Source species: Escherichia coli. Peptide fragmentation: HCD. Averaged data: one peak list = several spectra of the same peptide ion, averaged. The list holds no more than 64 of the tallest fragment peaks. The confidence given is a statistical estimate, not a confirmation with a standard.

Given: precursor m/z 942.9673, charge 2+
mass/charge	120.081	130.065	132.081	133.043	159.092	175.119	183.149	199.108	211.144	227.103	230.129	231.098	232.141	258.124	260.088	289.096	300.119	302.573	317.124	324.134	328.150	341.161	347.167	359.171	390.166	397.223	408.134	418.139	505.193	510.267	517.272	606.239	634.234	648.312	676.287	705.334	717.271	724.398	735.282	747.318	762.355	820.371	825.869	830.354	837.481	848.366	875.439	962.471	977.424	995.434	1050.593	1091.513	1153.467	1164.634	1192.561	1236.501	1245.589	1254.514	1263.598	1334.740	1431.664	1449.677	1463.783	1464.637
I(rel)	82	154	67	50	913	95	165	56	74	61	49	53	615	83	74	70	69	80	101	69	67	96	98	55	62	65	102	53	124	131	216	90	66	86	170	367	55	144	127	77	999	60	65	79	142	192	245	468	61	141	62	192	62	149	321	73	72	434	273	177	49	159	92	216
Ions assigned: Imm-F = 120.081 | y1 = 175.119 | y4 = 510.267 | y6 = 724.398 | y7 = 837.481 | y9 = 1050.593 | y10 = 1164.634 | y12 = 1334.740 | y13 = 1463.783
Putative IDs: {"FC[Carbamyl]GAEGLNNVITLSTFR": "highly likely"}
Modified residues: carbamylation on C2
Explained intensity: 11%
Protein's organism: Escherichia coli
Residues whose order the peaks leave open: F1-A4, G6-L7, N9-V10, T12-L13, S14-F16